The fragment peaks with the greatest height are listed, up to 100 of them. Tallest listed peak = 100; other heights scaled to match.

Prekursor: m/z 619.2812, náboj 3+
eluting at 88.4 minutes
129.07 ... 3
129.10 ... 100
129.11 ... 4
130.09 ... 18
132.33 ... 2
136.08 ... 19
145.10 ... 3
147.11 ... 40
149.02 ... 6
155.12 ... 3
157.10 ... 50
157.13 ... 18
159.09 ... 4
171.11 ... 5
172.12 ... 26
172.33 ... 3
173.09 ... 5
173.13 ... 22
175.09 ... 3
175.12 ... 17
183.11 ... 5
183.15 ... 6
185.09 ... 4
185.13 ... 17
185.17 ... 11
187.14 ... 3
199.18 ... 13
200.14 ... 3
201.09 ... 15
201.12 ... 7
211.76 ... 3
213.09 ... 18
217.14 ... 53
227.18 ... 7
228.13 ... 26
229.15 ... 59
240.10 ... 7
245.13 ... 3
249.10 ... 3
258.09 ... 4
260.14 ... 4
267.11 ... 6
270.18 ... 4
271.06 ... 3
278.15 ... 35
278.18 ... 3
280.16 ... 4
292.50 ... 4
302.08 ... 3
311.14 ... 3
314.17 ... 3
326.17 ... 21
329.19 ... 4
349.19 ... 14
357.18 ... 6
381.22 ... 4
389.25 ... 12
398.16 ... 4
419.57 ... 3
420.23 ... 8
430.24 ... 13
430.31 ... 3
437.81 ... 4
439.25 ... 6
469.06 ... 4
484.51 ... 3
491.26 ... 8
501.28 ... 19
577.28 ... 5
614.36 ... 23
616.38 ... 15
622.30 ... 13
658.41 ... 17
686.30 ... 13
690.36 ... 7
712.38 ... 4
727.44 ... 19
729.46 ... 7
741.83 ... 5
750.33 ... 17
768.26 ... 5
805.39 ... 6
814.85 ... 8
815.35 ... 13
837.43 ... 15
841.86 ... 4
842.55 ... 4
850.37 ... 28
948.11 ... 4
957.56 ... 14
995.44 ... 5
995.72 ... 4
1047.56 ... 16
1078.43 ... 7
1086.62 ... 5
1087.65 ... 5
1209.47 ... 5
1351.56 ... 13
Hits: {"(carb)-LAEQAERYDDMAAAMK": "99%"}
Monoisotopic mass: 1854.8240 Da | Precursor error: -1.2 ppm | Precursor neutral mass: 1854.822 Da | Order taken from the database: A5-D10
Peaks accounted for: {"129.10": "a1+", "129.11": "immonium R", "130.09": "y1-NH3+", "136.08": "immonium Y", "147.11": "y1+", "157.10": "b1+", "200.14": "a2+", "228.13": "b2+", "260.14": "y2-H2O+", "278.15": "y2+", "349.19": "y3+", "357.18": "b3+", "420.23": "y4+", "491.26": "y5+", "622.30": "y6+", "686.30": "y12++", "750.33": "y13++", "814.85": "y14++", "815.35": "y14++ isotope", "841.86": "y15-NH3++", "850.37": "y15++"}

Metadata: This sample is of Homo sapiens origin. Sample conditions: material: cultured cells; fraction: HILIC fraction 9. Peptides were produced with trypsin as the protease. Fragment ions were generated by HCD.